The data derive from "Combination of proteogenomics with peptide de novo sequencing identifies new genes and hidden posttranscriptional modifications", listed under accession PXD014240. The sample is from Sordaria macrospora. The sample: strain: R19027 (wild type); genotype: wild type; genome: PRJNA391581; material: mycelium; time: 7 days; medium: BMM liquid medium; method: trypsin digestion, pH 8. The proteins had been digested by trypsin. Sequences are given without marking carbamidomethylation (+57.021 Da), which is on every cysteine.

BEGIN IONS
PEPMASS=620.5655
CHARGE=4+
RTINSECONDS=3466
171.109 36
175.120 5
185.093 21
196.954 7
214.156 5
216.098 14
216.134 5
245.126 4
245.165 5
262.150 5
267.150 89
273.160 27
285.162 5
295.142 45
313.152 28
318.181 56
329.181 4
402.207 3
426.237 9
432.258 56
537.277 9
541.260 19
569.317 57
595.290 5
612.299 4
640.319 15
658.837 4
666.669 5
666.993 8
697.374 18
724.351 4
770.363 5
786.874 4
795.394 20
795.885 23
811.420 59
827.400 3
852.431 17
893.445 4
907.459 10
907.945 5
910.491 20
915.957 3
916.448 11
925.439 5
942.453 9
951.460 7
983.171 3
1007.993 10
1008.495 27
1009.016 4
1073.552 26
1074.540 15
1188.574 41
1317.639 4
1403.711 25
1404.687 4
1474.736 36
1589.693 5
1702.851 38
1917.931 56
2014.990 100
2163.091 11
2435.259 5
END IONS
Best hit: GIFFPSQLDASKDYVNQHGLSR
Chance of being right: 0.99
Elemental formula: C111H167N31O34; Theoretical neutral mass: 2478.2292 Da; Intensity explained: 79%; Bond coverage: 19 of 21; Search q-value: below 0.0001; From protein: NADP-dependent oxidoreductase domain-containing protein (SMACR_07934, A0A8S8ZDH5); Protein positions: 116-137; Species: Sordaria macrospora; Order not shown by the fragments: G1-I2, G19-L20
Interpreted peaks:
y1: 175.120
y2: 262.150
y4: 432.258
y5: 569.317
y5++: 285.162
y6: 697.374
y7: 811.420
y8: 910.491
y9: 1073.552
y9++: 537.277
y10: 1188.574
y11++: 658.837
y12: 1403.711
y13: 1474.736
y14++: 795.394
y15: 1702.851
y16++: 915.957
y17: 1917.931
y18: 2014.990
y18++: 1007.993
b2: 171.109
b3: 318.181
y2-NH3: 245.126
y8-NH3: 893.445
y14-NH3++: 786.874
y16-NH3++: 907.459
internal-PS: 185.093
internal-SQ: 216.098
internal-SK: 216.134
internal-FF-CO: 267.150
internal-FF: 295.142
internal-PSQ: 313.152
internal-SQL: 329.181
internal-PSQL: 426.237
internal-PSQLD: 541.260
internal-PSQLDA: 612.299